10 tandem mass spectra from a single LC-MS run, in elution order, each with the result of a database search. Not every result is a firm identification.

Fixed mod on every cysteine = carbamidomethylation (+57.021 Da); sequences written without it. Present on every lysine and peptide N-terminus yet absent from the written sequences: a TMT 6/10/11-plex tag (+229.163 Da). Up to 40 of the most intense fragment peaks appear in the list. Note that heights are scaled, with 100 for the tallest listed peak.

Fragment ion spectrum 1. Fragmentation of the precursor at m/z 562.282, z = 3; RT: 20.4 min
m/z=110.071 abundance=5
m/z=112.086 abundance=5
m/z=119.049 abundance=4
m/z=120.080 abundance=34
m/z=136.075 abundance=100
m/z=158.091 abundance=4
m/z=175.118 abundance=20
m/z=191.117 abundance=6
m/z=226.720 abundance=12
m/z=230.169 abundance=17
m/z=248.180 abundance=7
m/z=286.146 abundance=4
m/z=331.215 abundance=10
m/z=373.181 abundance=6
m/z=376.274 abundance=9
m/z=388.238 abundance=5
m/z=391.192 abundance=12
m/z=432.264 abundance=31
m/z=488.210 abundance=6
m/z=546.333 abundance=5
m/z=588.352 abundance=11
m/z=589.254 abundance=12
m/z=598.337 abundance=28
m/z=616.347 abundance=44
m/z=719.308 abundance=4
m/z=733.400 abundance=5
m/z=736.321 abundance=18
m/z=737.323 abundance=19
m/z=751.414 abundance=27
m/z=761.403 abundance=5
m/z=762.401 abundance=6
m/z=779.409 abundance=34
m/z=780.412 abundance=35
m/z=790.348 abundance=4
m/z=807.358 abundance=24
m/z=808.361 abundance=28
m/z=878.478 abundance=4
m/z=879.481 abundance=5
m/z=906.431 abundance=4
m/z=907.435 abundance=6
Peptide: TTPSYVAFTDSE(-h2o)R
ID confidence: 0.30
Other possibilities: TTPSYVAFTD(-h2o)SER (prob. 0.30); TTPSYVAFT(-h2o)DSER (prob. 0.15); TTPSYVAFTDS(-h2o)ER (prob. 0.15)
Localization is not certain.
Fragment ions, taking the likeliest candidate: 175.118 (y1); 286.146 (y2); 373.181 (y3); 488.210 (y4); 589.254 (y5); 736.321 (y6); 807.358 (y7); 906.431 (y8); 331.215 (b1); 432.264 (b2); 616.347 (b4); 779.409 (b5); 878.478 (b6); 158.091 (y1-NH3); 598.337 (b4-H2O); 761.403 (b5-H2O); 588.352 (a4); 751.414 (a5); 112.086 (immonium R-NH3); 120.080 (immonium F); 136.075 (immonium Y); 230.169 (intact tag)

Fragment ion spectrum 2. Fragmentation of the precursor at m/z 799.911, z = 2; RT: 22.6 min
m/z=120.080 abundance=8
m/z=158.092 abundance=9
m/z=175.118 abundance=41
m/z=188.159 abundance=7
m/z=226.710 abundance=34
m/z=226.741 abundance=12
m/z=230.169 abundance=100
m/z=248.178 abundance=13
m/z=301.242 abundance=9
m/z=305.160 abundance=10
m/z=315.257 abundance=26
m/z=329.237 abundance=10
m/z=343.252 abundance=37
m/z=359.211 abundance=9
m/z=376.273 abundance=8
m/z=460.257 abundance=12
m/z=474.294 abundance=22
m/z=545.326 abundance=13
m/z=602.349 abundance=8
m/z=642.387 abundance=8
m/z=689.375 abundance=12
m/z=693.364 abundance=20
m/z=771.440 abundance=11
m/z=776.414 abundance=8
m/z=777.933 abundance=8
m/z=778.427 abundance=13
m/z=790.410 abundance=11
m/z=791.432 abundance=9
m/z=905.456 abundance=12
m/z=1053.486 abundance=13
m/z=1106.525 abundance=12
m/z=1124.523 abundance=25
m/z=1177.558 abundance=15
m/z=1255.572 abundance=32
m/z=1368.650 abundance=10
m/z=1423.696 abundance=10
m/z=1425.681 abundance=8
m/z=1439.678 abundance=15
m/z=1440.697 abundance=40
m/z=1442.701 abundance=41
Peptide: LMAGSSEGGSAVFR as its M+1 isotope
ID confidence: 0.99
Fragment ions: 175.118 (y1); 693.364 (y7); 1053.486 (y11); 1124.523 (y12); 1255.572 (y13); 343.252 (b1); 474.294 (b2); 545.326 (b3); 602.349 (b4); 689.375 (b5); 776.414 (b6); 905.456 (b7); 1106.525 (b10); 1177.558 (b11); 1423.696 (b13); 158.092 (y1-NH3); 305.160 (y2-NH3); 315.257 (a1); 790.410 (p-H2O++); 120.080 (immonium F); 230.169 (intact tag)

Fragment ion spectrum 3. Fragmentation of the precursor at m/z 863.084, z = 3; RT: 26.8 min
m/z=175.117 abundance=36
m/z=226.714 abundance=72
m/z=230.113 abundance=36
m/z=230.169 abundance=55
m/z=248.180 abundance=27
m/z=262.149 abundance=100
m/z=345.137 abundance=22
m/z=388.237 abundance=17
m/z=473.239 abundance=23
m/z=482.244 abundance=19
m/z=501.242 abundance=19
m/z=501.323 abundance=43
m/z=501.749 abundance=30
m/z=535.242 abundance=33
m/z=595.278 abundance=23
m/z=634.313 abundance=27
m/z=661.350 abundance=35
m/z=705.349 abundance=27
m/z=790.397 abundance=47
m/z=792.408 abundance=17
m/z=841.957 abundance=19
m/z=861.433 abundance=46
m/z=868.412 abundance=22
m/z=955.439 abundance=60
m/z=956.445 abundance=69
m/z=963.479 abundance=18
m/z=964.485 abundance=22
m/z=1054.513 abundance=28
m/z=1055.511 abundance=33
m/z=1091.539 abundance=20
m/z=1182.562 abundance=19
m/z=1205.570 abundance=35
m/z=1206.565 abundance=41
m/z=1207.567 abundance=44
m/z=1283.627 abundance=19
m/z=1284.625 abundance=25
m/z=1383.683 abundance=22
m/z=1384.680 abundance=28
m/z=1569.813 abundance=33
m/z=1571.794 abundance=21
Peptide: SALCEATGADVTQVSYAVGTDSR
ID confidence: 0.99
Fragment ions: 175.117 (y1); 262.149 (y2); 535.242 (y5); 634.313 (y6); 705.349 (y7); 868.412 (y8); 955.439 (y9); 1054.513 (y10); 1182.562 (y11); 1283.627 (y12); 388.237 (b2); 501.323 (b3); 661.350 (b4); 790.397 (b5); 861.433 (b6); 1205.570 (b10); 230.113 (int. TQ); 345.137 (int. TGAD); 230.169 (intact tag); 956.445 (y9 iso1); 1055.511 (y10 iso1); 1206.565 (b10 iso1); 1207.567 (b10 iso2); 1284.625 (y12 iso1)

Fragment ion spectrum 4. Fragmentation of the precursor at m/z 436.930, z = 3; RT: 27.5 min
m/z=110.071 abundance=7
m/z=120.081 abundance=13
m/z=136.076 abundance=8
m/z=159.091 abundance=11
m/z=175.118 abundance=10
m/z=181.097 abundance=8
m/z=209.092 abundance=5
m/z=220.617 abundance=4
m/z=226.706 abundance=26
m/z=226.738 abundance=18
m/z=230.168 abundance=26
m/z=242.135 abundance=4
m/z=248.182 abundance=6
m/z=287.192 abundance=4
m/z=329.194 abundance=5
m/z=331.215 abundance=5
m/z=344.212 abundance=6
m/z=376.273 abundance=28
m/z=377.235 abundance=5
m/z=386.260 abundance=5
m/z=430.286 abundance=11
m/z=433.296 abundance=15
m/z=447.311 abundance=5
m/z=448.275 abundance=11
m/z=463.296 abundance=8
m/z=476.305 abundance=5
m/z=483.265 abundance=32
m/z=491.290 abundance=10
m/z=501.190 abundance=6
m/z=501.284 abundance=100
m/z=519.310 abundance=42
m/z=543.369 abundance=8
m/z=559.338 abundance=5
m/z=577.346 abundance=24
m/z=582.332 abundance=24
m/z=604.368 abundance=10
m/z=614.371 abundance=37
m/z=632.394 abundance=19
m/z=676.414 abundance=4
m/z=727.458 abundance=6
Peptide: GVDILVAT(-h2o)PGR
ID confidence: 0.85
Other possibilities: something else (prob. 0.15)
Fragment ions: 175.118 (y1); 329.194 (y3); 483.265 (y5); 242.135 (y5++); 582.332 (y6); 287.192 (b1); 386.260 (b2); 501.284 (b3); 614.371 (b4); 727.458 (b5); 230.168 (intact tag)

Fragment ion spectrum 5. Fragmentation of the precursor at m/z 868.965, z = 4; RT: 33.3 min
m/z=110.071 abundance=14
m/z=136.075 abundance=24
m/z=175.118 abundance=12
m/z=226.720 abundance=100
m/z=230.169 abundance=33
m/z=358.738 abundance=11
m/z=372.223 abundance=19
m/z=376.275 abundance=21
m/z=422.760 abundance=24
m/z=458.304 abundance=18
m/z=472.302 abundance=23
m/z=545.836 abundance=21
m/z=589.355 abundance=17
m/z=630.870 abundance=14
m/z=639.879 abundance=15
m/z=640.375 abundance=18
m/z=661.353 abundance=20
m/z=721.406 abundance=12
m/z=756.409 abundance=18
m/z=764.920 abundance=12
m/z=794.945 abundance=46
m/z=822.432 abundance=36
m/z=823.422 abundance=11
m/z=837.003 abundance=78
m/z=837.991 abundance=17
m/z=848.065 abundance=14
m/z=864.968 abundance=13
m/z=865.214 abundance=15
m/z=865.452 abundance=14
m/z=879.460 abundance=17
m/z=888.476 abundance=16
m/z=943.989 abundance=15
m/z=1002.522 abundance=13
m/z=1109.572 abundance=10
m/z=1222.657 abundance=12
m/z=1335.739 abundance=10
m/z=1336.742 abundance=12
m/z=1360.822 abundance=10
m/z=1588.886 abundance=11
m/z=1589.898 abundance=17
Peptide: KEQVFSTYSDNQPGVLIQVYEGERAR as its M+1 isotope
ID confidence: 0.85
Other possibilities: something else (prob. 0.15)
Fragment ions: 175.118 (y1); 358.738 (b2++); 422.760 (b3++); 472.302 (b4++); 545.836 (b5++); 589.355 (b6++); 639.879 (b7++); 721.406 (b8++); 764.920 (b9++); 822.432 (b10++); 879.460 (b11++); 630.870 (b7-H2O++); 756.409 (b9-NH3++); 136.075 (immonium Y); 230.169 (intact tag); 640.375 (b7++ iso1)

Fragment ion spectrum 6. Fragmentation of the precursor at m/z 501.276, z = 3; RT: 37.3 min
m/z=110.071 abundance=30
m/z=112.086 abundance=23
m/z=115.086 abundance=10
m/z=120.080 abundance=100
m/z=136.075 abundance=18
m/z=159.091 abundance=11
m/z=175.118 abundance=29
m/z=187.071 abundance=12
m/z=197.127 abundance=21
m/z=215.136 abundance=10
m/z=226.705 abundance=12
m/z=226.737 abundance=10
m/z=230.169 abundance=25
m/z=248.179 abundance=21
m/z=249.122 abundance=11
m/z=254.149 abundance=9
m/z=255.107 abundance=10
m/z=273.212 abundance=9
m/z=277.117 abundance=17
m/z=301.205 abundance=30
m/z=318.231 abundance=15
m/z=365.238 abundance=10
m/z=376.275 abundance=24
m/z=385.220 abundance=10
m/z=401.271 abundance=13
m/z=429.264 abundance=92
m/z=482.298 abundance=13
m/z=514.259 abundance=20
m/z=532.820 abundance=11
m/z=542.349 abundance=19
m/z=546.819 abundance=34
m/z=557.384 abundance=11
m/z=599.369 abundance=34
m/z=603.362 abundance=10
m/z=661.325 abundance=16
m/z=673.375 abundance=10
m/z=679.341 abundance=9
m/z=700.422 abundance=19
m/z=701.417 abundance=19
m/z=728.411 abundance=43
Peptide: AQLGEIFELD(-h2o)R
ID confidence: 0.85
Other possibilities: something else (prob. 0.15)
Source protein: Photosystem II CP47 reaction center protein (psbB, P56777)
Fragment ions: 175.118 (y1); 385.220 (y3); 514.259 (y4); 661.325 (y5); 301.205 (b1); 429.264 (b2); 542.349 (b3); 599.369 (b4); 728.411 (b5); 255.107 (y2-NH3); 249.122 (y4-NH3++); 273.212 (a1); 401.271 (a2); 700.422 (a5); 187.071 (int. GE); 277.117 (int. FE); 112.086 (immonium R-NH3); 120.080 (immonium F); 230.169 (intact tag)

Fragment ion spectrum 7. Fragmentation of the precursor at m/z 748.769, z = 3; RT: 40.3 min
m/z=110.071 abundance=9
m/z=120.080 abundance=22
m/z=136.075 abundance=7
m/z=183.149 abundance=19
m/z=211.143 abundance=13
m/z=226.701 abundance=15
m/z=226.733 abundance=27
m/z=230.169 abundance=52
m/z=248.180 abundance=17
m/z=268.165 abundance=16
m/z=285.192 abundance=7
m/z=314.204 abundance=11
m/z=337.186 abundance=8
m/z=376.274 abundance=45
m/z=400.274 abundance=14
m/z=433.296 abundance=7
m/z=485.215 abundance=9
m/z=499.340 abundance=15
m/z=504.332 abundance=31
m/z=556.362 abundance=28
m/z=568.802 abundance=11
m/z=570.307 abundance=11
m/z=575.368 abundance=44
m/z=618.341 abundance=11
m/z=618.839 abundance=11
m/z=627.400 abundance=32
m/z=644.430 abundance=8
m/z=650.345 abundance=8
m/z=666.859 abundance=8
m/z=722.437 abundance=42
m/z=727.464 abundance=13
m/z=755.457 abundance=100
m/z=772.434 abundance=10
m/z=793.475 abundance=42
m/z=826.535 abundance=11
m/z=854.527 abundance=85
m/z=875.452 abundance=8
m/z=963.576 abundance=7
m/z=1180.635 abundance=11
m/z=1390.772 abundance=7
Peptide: GIVGAQVPLGCGIAFAQK
ID confidence: 0.99
Fragment ions: 376.274 (y1); 504.332 (y2); 575.368 (y3); 722.437 (y4); 793.475 (y5); 963.576 (y7); 1180.635 (y9); 1390.772 (y11); 400.274 (b2); 499.340 (b3); 556.362 (b4); 627.400 (b5); 755.457 (b6); 854.527 (b7); 727.464 (a6); 826.535 (a7); 183.149 (int. PL-CO); 211.143 (int. PL); 268.165 (int. PLG); 485.215 (int. PLGCG); 120.080 (immonium F); 230.169 (intact tag)

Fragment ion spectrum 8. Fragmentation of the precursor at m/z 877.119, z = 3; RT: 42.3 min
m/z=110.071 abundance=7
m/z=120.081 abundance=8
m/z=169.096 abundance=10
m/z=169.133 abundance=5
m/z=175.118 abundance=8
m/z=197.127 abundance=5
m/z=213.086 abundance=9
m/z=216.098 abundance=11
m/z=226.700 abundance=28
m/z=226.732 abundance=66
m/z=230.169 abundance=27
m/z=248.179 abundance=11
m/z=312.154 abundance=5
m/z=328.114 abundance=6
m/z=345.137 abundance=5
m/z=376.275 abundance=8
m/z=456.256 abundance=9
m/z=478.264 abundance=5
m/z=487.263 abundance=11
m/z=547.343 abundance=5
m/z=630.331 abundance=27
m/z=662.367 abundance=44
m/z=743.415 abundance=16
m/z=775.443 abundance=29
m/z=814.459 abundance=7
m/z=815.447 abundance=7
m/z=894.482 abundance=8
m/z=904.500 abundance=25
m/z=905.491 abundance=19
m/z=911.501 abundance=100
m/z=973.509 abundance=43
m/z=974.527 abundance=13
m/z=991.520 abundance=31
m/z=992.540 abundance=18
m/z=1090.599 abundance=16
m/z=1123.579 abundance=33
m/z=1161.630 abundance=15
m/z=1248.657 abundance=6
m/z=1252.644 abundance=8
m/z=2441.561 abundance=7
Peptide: LGFDLESVASQEPDPALGNGGLGR as its M+1 isotope
ID confidence: 0.99
Fragment ions: 175.118 (y1); 630.331 (y7); 743.415 (y8); 814.459 (y9); 911.501 (y10); 456.256 (y10++); 1123.579 (y12); 1252.644 (y13); 547.343 (b3); 662.367 (b4); 775.443 (b5); 904.500 (b6); 991.520 (b7); 1090.599 (b8); 1161.630 (b9); 1248.657 (b10); 894.482 (y10-NH3); 973.509 (b7-H2O); 169.096 (int. PA); 213.086 (int. PD); 216.098 (int. SQ); 345.137 (int. SQE); 120.081 (immonium F); 230.169 (intact tag); 905.491 (b6 iso1); 974.527 (b7-H2O iso1); 992.540 (b7 iso1)

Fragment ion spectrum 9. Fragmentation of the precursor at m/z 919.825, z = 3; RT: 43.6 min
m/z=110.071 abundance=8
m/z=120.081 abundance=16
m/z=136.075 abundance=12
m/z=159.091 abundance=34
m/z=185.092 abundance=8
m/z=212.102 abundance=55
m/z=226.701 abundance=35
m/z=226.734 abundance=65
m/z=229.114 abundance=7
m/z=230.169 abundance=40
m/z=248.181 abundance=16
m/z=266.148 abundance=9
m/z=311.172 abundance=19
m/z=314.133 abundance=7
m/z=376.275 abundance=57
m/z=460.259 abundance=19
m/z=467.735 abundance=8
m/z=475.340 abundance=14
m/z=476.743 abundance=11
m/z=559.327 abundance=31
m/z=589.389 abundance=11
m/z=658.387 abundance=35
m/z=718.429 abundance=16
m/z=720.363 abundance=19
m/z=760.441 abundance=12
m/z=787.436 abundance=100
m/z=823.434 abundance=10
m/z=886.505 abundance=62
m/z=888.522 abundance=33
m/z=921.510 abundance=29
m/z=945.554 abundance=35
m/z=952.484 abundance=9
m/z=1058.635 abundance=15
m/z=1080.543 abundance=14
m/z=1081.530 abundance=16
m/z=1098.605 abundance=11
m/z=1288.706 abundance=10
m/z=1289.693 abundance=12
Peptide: ETVVEVPN(deam)VSWNDIGGLENVK
ID confidence: 0.55
Other possibilities: ETVVEVPNVSWN(deam)DIGGLENVK (prob. 0.30)
Fragment ions, taking the likeliest candidate: 376.275 (y1); 475.340 (y2); 589.389 (y3); 718.429 (y4); 888.522 (y6); 945.554 (y7); 1058.635 (y8); 460.259 (b2); 559.327 (b3); 658.387 (b4); 787.436 (b5); 886.505 (b6); 229.114 (int. VE); 159.091 (immonium W); 230.169 (intact tag)

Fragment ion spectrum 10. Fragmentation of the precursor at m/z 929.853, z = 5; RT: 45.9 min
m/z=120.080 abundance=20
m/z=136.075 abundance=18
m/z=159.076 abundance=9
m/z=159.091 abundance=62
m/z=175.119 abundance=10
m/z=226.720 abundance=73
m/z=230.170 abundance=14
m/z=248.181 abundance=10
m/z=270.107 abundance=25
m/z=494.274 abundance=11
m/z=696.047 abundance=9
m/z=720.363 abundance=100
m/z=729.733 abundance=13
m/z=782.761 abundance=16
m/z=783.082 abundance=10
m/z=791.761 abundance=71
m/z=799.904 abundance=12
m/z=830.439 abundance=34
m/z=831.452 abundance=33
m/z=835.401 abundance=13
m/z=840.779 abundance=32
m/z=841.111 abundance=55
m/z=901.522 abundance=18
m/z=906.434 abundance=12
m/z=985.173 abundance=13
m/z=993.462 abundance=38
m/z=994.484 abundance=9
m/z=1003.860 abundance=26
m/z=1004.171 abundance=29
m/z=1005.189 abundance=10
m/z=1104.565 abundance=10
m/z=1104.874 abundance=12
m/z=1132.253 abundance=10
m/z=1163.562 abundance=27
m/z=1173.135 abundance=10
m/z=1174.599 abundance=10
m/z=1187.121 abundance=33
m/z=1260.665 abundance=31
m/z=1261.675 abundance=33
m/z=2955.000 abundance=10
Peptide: VKYLGPFSGESPSYLTGEFPGDYGWDTAGLSADPETFAR as its M+2 isotope
ID confidence: 0.60
Other possibilities: something else (prob. 0.40)
Fragment ions: 175.119 (y1); 494.274 (y4); 720.363 (y6); 835.401 (y7); 906.434 (y8); 993.462 (y9); 1163.562 (y11); 270.107 (int. PGD); 120.080 (immonium F); 136.075 (immonium Y); 159.091 (immonium W); 230.170 (intact tag)

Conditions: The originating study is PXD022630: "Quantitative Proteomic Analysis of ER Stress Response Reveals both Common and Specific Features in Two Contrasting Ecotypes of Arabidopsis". Origin (species): Arabidopsis thaliana. Experimental condition: material: whole seedlings. The digesting enzyme was trypsin. Mass spectrometer Q Exactive, fragmentation HCD.